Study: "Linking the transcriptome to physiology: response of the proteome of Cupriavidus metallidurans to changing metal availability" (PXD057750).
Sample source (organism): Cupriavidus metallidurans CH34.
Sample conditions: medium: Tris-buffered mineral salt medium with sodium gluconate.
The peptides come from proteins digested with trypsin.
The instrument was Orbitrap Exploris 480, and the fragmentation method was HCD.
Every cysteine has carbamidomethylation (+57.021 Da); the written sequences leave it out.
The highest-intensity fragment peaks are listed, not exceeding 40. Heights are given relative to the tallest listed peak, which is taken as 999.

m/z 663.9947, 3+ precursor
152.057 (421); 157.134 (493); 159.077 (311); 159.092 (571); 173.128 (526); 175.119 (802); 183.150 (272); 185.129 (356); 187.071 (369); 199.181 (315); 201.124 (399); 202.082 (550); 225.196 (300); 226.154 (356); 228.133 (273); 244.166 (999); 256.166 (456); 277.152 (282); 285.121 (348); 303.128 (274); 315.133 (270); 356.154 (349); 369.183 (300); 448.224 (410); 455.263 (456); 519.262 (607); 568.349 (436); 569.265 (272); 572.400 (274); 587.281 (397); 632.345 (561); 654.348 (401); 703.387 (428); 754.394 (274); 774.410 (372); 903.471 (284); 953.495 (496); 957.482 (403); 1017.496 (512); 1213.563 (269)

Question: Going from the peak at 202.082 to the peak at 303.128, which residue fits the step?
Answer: Delta = 101.046; match: threonine (T) (residue mass 101.048).

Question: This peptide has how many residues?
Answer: 22 residues long.

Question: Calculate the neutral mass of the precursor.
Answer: That works out to 1988.962 Da: (m/z − 1.00728) × 3.

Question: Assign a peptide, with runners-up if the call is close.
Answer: SNTAAAALAAMGGEAALAGM[Oxidation]PK [99%]

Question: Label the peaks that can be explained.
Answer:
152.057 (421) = ?; 157.134 (493) = ?; 159.077 (311) = ?; 159.092 (571) = ?; 173.128 (526) = ?; 175.119 (802) = ?; 183.150 (272) = ?; 185.129 (356) = ?; 187.071 (369) = ?; 199.181 (315) = ?; 201.124 (399) = ?; 202.082 (550) = b2; 225.196 (300) = ?; 226.154 (356) = y2-H2O; 228.133 (273) = ?; 244.166 (999) = y2; 256.166 (456) = internal AAL; 277.152 (282) = ?; 285.121 (348) = b3-H2O; 303.128 (274) = b3; 315.133 (270) = internal GGEA; 356.154 (349) = b4-H2O; 369.183 (300) = ?; 448.224 (410) = y4; 455.263 (456) = y5-CH4SO; 519.262 (607) = y5; 568.349 (436) = y6-CH4SO; 569.265 (272) = b7-H2O; 572.400 (274) = ?; 587.281 (397) = b7; 632.345 (561) = y6; 654.348 (401) = ?; 703.387 (428) = y7; 754.394 (274) = ?; 774.410 (372) = y8; 903.471 (284) = y9; 953.495 (496) = ?; 957.482 (403) = ?; 1017.496 (512) = y11; 1213.563 (269) = ?

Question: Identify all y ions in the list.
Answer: y2, y4, y5, y6, y7, y8, y9 and y11.